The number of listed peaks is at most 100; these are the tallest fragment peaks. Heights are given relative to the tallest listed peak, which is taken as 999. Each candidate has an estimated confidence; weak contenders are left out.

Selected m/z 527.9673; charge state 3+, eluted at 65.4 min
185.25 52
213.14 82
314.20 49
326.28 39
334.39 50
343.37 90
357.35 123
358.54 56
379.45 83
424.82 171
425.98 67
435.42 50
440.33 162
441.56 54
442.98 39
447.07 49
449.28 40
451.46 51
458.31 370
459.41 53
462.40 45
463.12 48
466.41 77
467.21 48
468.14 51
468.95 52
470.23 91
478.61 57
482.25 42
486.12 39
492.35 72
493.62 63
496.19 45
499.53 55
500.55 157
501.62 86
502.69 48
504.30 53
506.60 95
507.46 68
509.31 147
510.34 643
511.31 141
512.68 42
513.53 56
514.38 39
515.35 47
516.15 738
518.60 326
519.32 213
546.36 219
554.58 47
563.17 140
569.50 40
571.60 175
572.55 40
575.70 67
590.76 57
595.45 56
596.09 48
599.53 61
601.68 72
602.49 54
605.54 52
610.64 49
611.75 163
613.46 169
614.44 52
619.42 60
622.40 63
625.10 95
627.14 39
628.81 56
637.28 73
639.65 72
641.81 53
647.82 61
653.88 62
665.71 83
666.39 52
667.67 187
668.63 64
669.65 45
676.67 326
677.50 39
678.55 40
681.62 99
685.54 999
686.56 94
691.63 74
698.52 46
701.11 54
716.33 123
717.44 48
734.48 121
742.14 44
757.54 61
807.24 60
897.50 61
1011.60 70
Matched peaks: 357.35 is y3 +PIK | 458.31 is y4 +T | 571.60 is y5 +L | 685.54 is y6 +N | 343.37 is y6(2+) | 424.82 is y7(2+) +Y | 518.60 is y9(2+) +ST | 213.14 is b2 +VL | 326.28 is b3 +L | 546.36 is b5 +GY | 734.48 is b7 +ST | 897.50 is b8 +Y | 1011.60 is b9 +N | 506.60 is b9(2+) | 563.17 is b10(2+) +L | 613.46 is b11(2+) +T | 676.67 is y12-H2O(2+) | 185.25 is a2 | 440.33 is y4-H2O or b8-H2O(2+) | 459.41 is y4+i | 572.55 is y5+i | 686.56 is y6+i
Peptide: VLLGYSTYNLTPIK [high, 99%]
Mods: none
Precursor error: -0.8 ppm
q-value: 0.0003
Precursor neutral mass: 1580.880 Da
Stretches of unproven order: V1-L2, G4-Y5, S6-T7, P12-K14

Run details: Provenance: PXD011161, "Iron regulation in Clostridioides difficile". Sample: Clostridioides difficile 050-P50-2011. Cells lysed by sonication in urea/thiourea/CHAPS buffer, acetone precipitation, SDS-PAGE with lanes cut into 10 slices, in-gel trypsin digestion; nanoLC (self-packed C18, 80 min acetic acid/acetonitrile gradient) on an Orbitrap Elite. Conditions of this sample: material: cells (cytoplasmic proteome); genotype: wild type; treatment: low iron; dose: 0.2 µM iron; time: exponential growth phase; medium: Clostridium difficile minimal medium (CDMM). The sample was digested using trypsin. The instrument in this experiment was LTQ Orbitrap Elite; ions were fragmented by CID. Fragment m/z values are accurate only to about 0.5.